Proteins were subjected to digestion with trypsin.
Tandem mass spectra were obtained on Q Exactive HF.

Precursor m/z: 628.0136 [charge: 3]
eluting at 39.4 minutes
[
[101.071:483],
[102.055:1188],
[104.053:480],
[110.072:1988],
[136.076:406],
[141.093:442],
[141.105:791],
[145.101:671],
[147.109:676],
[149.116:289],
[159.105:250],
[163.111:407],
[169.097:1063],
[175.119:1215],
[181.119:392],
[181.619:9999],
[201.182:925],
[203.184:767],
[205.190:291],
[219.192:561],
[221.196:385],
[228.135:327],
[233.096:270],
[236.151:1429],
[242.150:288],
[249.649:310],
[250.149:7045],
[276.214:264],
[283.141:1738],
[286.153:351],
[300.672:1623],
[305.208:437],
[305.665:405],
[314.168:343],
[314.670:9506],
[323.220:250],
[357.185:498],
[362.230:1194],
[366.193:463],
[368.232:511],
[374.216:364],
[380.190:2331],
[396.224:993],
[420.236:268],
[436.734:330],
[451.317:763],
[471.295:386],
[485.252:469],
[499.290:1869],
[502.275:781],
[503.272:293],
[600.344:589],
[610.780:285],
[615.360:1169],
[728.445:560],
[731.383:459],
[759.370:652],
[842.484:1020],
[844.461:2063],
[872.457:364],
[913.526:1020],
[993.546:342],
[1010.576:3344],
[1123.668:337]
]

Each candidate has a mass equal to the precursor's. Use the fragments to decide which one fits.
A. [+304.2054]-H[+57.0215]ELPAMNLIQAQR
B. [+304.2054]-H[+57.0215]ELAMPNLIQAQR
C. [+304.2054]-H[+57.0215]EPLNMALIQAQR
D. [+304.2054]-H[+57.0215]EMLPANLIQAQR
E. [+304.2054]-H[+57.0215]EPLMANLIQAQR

The answer is D.

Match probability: 90%
Assignments: 101.07 = imm. Q, 102.06 = imm. E, 104.05 = imm. M, 110.07 = imm. H, 169.10 = internal PA, 175.12 = y1, 228.14 = internal NL, 242.15 = internal IQ, 250.15 = b1 2+, 283.14 = internal PAN, 286.15 = y2-NH3, 305.67 = b2-H2O 2+, 314.67 = b2 2+, 357.19 = y3-NH3, 374.22 = y3, 380.19 = b3 2+, 396.22 = internal LPAN, 436.73 = b4 2+, 471.30 = a1, 485.25 = b5 2+, 499.29 = b1, 502.28 = y4, 600.34 = a2, 615.36 = y5, 728.45 = y6, 731.38 = a3, 759.37 = b3, 842.48 = y7, 844.46 = a4, 872.46 = b4, 913.53 = y8, 993.55 = y9-NH3, 1010.58 = y9, 1123.67 = y10